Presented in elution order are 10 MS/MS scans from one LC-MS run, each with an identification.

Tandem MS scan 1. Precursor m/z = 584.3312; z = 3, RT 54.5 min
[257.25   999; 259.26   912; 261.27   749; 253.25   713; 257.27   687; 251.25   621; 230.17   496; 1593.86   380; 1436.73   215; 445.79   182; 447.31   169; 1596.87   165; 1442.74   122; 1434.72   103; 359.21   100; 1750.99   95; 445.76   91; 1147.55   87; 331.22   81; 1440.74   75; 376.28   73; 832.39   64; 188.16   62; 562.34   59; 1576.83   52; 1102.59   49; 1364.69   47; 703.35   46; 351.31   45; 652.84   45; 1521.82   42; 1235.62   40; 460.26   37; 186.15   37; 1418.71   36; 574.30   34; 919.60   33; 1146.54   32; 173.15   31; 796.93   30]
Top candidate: [+229.1629]-ETNEEK[+229.1629]DAK[+229.1629]
Confidence in the match: 0.90
Precursor mass error: +0.0 ppm; Cleavages seen: 8 of 8
Peak labels:
[257.25   999 "none"; 259.26   912 "none"; 261.27   749 "none"; 253.25   713 "none"; 257.27   687 "none"; 251.25   621 "none"; 230.17   496 "whole tag"; 1593.86   380 "none"; 1436.73   215 "none"; 445.79   182 "none"; 447.31   169 "y2"; 1596.87   165 "none"; 1442.74   122 "none"; 1434.72   103 "none"; 359.21   100 "b1"; 1750.99   95 "precursor"; 445.76   91 "none"; 1147.55   87 "none"; 331.22   81 "a1"; 1440.74   75 "none"; 376.28   73 "y1"; 832.39   64 "b5"; 188.16   62 "none"; 562.34   59 "y3"; 1576.83   52 "none"; 1102.59   49 "none"; 1364.69   47 "none"; 703.35   46 "b4"; 351.31   45 "none"; 652.84   45 "b7++"; 1521.82   42 "none"; 1235.62   40 "none"; 460.26   37 "b2"; 186.15   37 "none"; 1418.71   36 "none"; 574.30   34 "b3"; 919.60   33 "y4"; 1146.54   32 "none"; 173.15   31 "none"; 796.93   30 "none"]

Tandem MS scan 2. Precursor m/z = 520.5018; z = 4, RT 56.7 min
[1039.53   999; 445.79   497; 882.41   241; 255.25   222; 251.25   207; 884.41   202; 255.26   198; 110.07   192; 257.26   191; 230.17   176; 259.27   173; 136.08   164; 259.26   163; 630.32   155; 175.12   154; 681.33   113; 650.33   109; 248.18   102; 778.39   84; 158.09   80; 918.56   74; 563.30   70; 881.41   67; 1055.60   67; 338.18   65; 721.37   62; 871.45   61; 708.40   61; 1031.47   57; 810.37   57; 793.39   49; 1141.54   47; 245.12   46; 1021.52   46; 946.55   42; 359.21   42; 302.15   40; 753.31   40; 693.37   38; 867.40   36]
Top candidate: [+229.1629]-QC[+57.0215]YASPGGHVYPQETR
Confidence in the match: 0.90
Precursor mass error: -3.0 ppm; Cleavages seen: 4 of 15
Peak labels:
[1039.53   999 "none"; 445.79   497 "none"; 882.41   241 "none"; 255.25   222 "none"; 251.25   207 "none"; 884.41   202 "none"; 255.26   198 "none"; 110.07   192 "immonium H"; 257.26   191 "none"; 230.17   176 "whole tag"; 259.27   173 "none"; 136.08   164 "immonium Y"; 259.26   163 "none"; 630.32   155 "y5"; 175.12   154 "y1"; 681.33   113 "b3"; 650.33   109 "none"; 248.18   102 "none"; 778.39   84 "none"; 158.09   80 "y1-NH3"; 918.56   74 "none"; 563.30   70 "none"; 881.41   67 "none"; 1055.60   67 "none"; 338.18   65 "none"; 721.37   62 "none"; 871.45   61 "none"; 708.40   61 "none"; 1031.47   57 "none"; 810.37   57 "none"; 793.39   49 "y6"; 1141.54   47 "none"; 245.12   46 "none"; 1021.52   46 "none"; 946.55   42 "none"; 359.21   42 "none"; 302.15   40 "none"; 753.31   40 "none"; 693.37   38 "none"; 867.40   36 "none"]

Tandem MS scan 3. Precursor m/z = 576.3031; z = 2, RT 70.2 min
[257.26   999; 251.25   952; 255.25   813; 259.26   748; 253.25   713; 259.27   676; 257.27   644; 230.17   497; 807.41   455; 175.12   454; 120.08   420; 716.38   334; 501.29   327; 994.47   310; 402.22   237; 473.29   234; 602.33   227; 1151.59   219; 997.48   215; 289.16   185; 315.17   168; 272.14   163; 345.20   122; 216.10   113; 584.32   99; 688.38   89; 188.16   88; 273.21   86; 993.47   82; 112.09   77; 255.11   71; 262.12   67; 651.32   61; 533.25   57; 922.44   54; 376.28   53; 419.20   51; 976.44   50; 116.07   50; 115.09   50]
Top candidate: [+229.1629]-DGVTNFNR
Confidence in the match: 0.99
Precursor mass error: -1.5 ppm; Cleavages seen: 7 of 7
Peak labels:
[257.26   999 "none"; 251.25   952 "none"; 255.25   813 "none"; 259.26   748 "none"; 253.25   713 "none"; 259.27   676 "none"; 257.27   644 "none"; 230.17   497 "whole tag"; 807.41   455 "y7"; 175.12   454 "y1"; 120.08   420 "immonium F"; 716.38   334 "b5"; 501.29   327 "b3"; 994.47   310 "none"; 402.22   237 "b2"; 473.29   234 "a3"; 602.33   227 "b4"; 1151.59   219 "precursor"; 997.48   215 "none"; 289.16   185 "y2"; 315.17   168 "int VTN"; 272.14   163 "y2-NH3"; 345.20   122 "b1"; 216.10   113 "none"; 584.32   99 "b4-H2O"; 688.38   89 "a5"; 188.16   88 "none"; 273.21   86 "none"; 993.47   82 "none"; 112.09   77 "immonium R-NH3"; 255.11   71 "none"; 262.12   67 "none"; 651.32   61 "y5"; 533.25   57 "y4-NH3"; 922.44   54 "none"; 376.28   53 "none"; 419.20   51 "y3-NH3"; 976.44   50 "none"; 116.07   50 "none"; 115.09   50 "none"]

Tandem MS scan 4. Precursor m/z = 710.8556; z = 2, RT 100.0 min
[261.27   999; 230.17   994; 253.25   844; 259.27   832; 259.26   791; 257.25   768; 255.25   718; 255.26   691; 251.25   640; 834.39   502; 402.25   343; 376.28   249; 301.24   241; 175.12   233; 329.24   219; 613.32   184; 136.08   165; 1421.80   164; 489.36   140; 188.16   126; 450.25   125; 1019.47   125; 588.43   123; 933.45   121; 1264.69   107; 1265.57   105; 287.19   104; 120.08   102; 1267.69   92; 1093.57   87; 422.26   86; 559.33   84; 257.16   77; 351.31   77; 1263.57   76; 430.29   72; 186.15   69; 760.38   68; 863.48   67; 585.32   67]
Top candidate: [+229.1629]-GYYFSGDGAVR
Confidence in the match: 0.90
Precursor mass error: -1.4 ppm; Cleavages seen: 6 of 10
Peak labels:
[261.27   999 "none"; 230.17   994 "whole tag"; 253.25   844 "none"; 259.27   832 "none"; 259.26   791 "none"; 257.25   768 "none"; 255.25   718 "none"; 255.26   691 "none"; 251.25   640 "none"; 834.39   502 "none"; 402.25   343 "y4"; 376.28   249 "none"; 301.24   241 "none"; 175.12   233 "y1"; 329.24   219 "none"; 613.32   184 "b3"; 136.08   165 "immonium Y"; 1421.80   164 "none"; 489.36   140 "none"; 188.16   126 "none"; 450.25   125 "b2"; 1019.47   125 "b7"; 588.43   123 "none"; 933.45   121 "none"; 1264.69   107 "none"; 1265.57   105 "none"; 287.19   104 "b1"; 120.08   102 "immonium F"; 1267.69   92 "none"; 1093.57   87 "none"; 422.26   86 "a2"; 559.33   84 "none"; 257.16   77 "y2-NH3"; 351.31   77 "none"; 1263.57   76 "none"; 430.29   72 "none"; 186.15   69 "none"; 760.38   68 "b4"; 863.48   67 "none"; 585.32   67 "a3"]
Likely co-fragmented peptide: [+229.1629]-VTEC[+57.0215]DVLK[+229.1629], charge 2, m/z 711.41; its peaks: 376.28 -> y1; 430.29 -> b2; 489.36 -> y2; 559.33 -> b3; 588.43 -> y3; 834.39 -> b5; 863.48 -> y5; 933.45 -> b6; 1093.57 -> y7

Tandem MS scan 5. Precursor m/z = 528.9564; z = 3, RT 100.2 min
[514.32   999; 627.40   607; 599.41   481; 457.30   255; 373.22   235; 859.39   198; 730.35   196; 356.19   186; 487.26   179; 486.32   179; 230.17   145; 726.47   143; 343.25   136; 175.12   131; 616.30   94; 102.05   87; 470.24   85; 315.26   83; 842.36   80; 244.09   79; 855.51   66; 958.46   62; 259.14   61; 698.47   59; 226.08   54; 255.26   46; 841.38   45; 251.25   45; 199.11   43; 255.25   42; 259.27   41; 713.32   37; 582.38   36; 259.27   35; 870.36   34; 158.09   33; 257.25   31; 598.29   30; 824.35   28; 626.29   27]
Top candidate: [+229.1629]-LNGLVENENPTR
Confidence in the match: 0.99
Precursor mass error: +0.2 ppm; Cleavages seen: 10 of 11
Peak labels:
[514.32   999 "b3"; 627.40   607 "b4"; 599.41   481 "a4"; 457.30   255 "b2"; 373.22   235 "y3"; 859.39   198 "y7"; 730.35   196 "y6"; 356.19   186 "y3-NH3"; 487.26   179 "y4"; 486.32   179 "a3"; 230.17   145 "whole tag"; 726.47   143 "b5"; 343.25   136 "b1"; 175.12   131 "y1"; 616.30   94 "y5"; 102.05   87 "immonium E"; 470.24   85 "y4-NH3"; 315.26   83 "a1"; 842.36   80 "y7-NH3"; 244.09   79 "int EN"; 855.51   66 "b6"; 958.46   62 "y8"; 259.14   61 "y2-NH3"; 698.47   59 "a5"; 226.08   54 "int EN-H2O"; 255.26   46 "none"; 841.38   45 "y7-H2O"; 251.25   45 "none"; 199.11   43 "int PT"; 255.25   42 "none"; 259.27   41 "none"; 713.32   37 "y6-NH3"; 582.38   36 "none"; 259.27   35 "none"; 870.36   34 "none"; 158.09   33 "y1-NH3"; 257.25   31 "none"; 598.29   30 "y5-H2O"; 824.35   28 "none"; 626.29   27 "none"]

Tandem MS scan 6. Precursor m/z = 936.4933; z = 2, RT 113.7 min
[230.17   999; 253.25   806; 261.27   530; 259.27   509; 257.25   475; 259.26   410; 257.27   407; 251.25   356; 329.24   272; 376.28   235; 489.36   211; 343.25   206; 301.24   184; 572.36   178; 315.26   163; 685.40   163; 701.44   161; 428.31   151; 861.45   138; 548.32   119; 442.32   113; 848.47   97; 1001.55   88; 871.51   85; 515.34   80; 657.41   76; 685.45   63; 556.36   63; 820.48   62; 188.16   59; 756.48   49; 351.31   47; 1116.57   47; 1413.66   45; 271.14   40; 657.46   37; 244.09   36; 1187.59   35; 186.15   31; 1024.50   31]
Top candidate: [+229.1629]-IVNEYYPTDGDK[+229.1629]
Confidence in the match: 0.99
Precursor mass error: +0.1 ppm; Cleavages seen: 8 of 11
Peak labels:
[230.17   999 "whole tag"; 253.25   806 "none"; 261.27   530 "none"; 259.27   509 "none"; 257.25   475 "none"; 259.26   410 "none"; 257.27   407 "none"; 251.25   356 "none"; 329.24   272 "none"; 376.28   235 "y1"; 489.36   211 "none"; 343.25   206 "b1"; 301.24   184 "none"; 572.36   178 "none"; 315.26   163 "a1"; 685.40   163 "b4"; 701.44   161 "none"; 428.31   151 "none"; 861.45   138 "y6"; 548.32   119 "y3"; 442.32   113 "b2"; 848.47   97 "b5"; 1001.55   88 "none"; 871.51   85 "none"; 515.34   80 "none"; 657.41   76 "a4"; 685.45   63 "none"; 556.36   63 "b3"; 820.48   62 "a5"; 188.16   59 "none"; 756.48   49 "none"; 351.31   47 "none"; 1116.57   47 "none"; 1413.66   45 "none"; 271.14   40 "none"; 657.46   37 "none"; 244.09   36 "none"; 1187.59   35 "y8"; 186.15   31 "none"; 1024.50   31 "y7"]

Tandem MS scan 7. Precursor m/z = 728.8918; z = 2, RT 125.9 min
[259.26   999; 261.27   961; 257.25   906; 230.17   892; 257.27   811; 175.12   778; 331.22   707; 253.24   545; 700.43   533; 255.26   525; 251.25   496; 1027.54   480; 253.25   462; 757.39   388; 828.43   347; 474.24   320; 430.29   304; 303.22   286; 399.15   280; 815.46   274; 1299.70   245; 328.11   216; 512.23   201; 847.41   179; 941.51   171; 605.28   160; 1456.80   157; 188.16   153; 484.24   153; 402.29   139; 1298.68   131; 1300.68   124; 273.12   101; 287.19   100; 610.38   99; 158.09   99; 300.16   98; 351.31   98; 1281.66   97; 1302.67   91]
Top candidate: [+229.1629]-EDMLEFSK[+229.1629]
Confidence in the match: 0.90
Precursor mass error: +0.4 ppm; Cleavages seen: 3 of 7
Peak labels:
[259.26   999 "none"; 261.27   961 "none"; 257.25   906 "none"; 230.17   892 "whole tag"; 257.27   811 "none"; 175.12   778 "none"; 331.22   707 "a1"; 253.24   545 "none"; 700.43   533 "none"; 255.26   525 "none"; 251.25   496 "none"; 1027.54   480 "none"; 253.25   462 "none"; 757.39   388 "none"; 828.43   347 "none"; 474.24   320 "b2"; 430.29   304 "none"; 303.22   286 "none"; 399.15   280 "none"; 815.46   274 "none"; 1299.70   245 "none"; 328.11   216 "none"; 512.23   201 "none"; 847.41   179 "b5"; 941.51   171 "none"; 605.28   160 "b3"; 1456.80   157 "none"; 188.16   153 "none"; 484.24   153 "none"; 402.29   139 "none"; 1298.68   131 "none"; 1300.68   124 "none"; 273.12   101 "none"; 287.19   100 "none"; 610.38   99 "y3"; 158.09   99 "none"; 300.16   98 "none"; 351.31   98 "none"; 1281.66   97 "none"; 1302.67   91 "none"]
Likely co-fragmented peptide: [+229.1629]-TVPDDALLLDR, charge 2, m/z 728.91; its peaks: 175.12 -> y1; 430.29 -> b2; 700.43 -> y6; 757.39 -> b5; 815.46 -> y7; 828.43 -> b6; 941.51 -> b7; 1027.54 -> y9

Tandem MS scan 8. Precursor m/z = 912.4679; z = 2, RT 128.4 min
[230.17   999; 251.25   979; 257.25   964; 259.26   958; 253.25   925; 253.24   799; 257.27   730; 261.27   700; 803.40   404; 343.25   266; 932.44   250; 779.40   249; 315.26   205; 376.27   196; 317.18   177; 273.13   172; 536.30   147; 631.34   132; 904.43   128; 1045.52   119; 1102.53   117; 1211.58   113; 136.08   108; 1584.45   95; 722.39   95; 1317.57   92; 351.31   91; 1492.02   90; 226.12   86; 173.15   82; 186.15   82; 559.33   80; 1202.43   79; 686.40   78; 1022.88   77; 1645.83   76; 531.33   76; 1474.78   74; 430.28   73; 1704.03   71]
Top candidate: [+229.1629]-LSEEDELGWC[+57.0215]K[+229.1629]
Confidence in the match: 0.99
Precursor mass error: +1.9 ppm; Cleavages seen: 9 of 10
Peak labels:
[230.17   999 "whole tag"; 251.25   979 "none"; 257.25   964 "none"; 259.26   958 "none"; 253.25   925 "none"; 253.24   799 "none"; 257.27   730 "none"; 261.27   700 "none"; 803.40   404 "b5"; 343.25   266 "b1"; 932.44   250 "b6"; 779.40   249 "y4"; 315.26   205 "a1"; 376.27   196 "y1"; 317.18   177 "none"; 273.13   172 "none"; 536.30   147 "y2"; 631.34   132 "none"; 904.43   128 "none"; 1045.52   119 "b7"; 1102.53   117 "b8"; 1211.58   113 "none"; 136.08   108 "none"; 1584.45   95 "none"; 722.39   95 "y3"; 1317.57   92 "none"; 351.31   91 "none"; 1492.02   90 "none"; 226.12   86 "none"; 173.15   82 "none"; 186.15   82 "none"; 559.33   80 "b3"; 1202.43   79 "none"; 686.40   78 "none"; 1022.88   77 "none"; 1645.83   76 "none"; 531.33   76 "a3"; 1474.78   74 "none"; 430.28   73 "b2"; 1704.03   71 "none"]

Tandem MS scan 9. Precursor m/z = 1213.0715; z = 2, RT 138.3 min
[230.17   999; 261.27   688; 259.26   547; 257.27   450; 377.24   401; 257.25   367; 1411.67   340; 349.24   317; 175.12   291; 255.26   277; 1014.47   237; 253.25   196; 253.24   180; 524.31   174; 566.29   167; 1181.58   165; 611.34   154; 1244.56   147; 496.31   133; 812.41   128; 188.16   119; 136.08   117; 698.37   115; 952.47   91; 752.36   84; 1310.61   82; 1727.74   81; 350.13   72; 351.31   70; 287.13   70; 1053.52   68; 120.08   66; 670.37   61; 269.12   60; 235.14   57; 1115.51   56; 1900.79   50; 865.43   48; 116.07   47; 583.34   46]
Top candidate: [+229.1629]-FFSSNSDTEQTSLGEYVER
Confidence in the match: 0.99
Precursor mass error: +0.0 ppm; Cleavages seen: 14 of 18
Peak labels:
[230.17   999 "whole tag"; 261.27   688 "none"; 259.26   547 "none"; 257.27   450 "none"; 377.24   401 "b1"; 257.25   367 "none"; 1411.67   340 "y12"; 349.24   317 "a1"; 175.12   291 "y1"; 255.26   277 "none"; 1014.47   237 "b7"; 253.25   196 "none"; 253.24   180 "none"; 524.31   174 "b2"; 566.29   167 "y4"; 1181.58   165 "y10"; 611.34   154 "b3"; 1244.56   147 "b9"; 496.31   133 "a2"; 812.41   128 "b5"; 188.16   119 "none"; 136.08   117 "immonium Y"; 698.37   115 "b4"; 952.47   91 "y8"; 752.36   84 "y6"; 1310.61   82 "y11"; 1727.74   81 "none"; 350.13   72 "int GEY"; 351.31   70 "none"; 287.13   70 "y2-NH3"; 1053.52   68 "y9"; 120.08   66 "immonium F"; 670.37   61 "a4"; 269.12   60 "none"; 235.14   57 "none"; 1115.51   56 "b8"; 1900.79   50 "none"; 865.43   48 "y7"; 116.07   47 "none"; 583.34   46 "a3"]

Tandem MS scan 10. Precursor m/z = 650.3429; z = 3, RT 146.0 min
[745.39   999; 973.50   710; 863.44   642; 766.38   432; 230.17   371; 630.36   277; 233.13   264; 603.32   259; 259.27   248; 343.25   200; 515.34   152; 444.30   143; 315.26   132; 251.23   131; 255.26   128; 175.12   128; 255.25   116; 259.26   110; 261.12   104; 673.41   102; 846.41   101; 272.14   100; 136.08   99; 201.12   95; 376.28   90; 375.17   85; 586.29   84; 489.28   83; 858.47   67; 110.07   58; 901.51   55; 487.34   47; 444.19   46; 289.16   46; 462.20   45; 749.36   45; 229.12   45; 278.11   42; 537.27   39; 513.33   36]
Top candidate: [+229.1629]-LTADDLDLPYNSLNR
Confidence in the match: 0.99
Precursor mass error: -1.8 ppm; Cleavages seen: 13 of 14
Peak labels:
[745.39   999 "b5"; 973.50   710 "b7"; 863.44   642 "y7"; 766.38   432 "y6"; 230.17   371 "whole tag"; 630.36   277 "b4"; 233.13   264 "int PY-CO"; 603.32   259 "y5"; 259.27   248 "none"; 343.25   200 "b1"; 515.34   152 "b3"; 444.30   143 "b2"; 315.26   132 "a1"; 251.23   131 "none"; 255.26   128 "none"; 175.12   128 "y1"; 255.25   116 "none"; 259.26   110 "none"; 261.12   104 "int PY"; 673.41   102 "none"; 846.41   101 "y7-NH3"; 272.14   100 "y2-NH3"; 136.08   99 "immonium Y"; 201.12   95 "int SL"; 376.28   90 "none"; 375.17   85 "int PYN"; 586.29   84 "y5-NH3"; 489.28   83 "y4"; 858.47   67 "b6"; 110.07   58 "none"; 901.51   55 "none"; 487.34   47 "a3"; 444.19   46 "none"; 289.16   46 "y2"; 462.20   45 "int PYNS"; 749.36   45 "y6-NH3"; 229.12   45 "int DL"; 278.11   42 "int YN"; 537.27   39 "y9-H2O++"; 513.33   36 "none"]

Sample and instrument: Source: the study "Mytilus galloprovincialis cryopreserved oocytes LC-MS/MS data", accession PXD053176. Sample source (organism): Mytilus galloprovincialis. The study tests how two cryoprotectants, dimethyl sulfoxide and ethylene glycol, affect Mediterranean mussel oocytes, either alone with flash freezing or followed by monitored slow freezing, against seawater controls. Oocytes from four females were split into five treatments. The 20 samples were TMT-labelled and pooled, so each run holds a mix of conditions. The sample was digested using trypsin. The instrument in this experiment was LTQ Orbitrap Elite.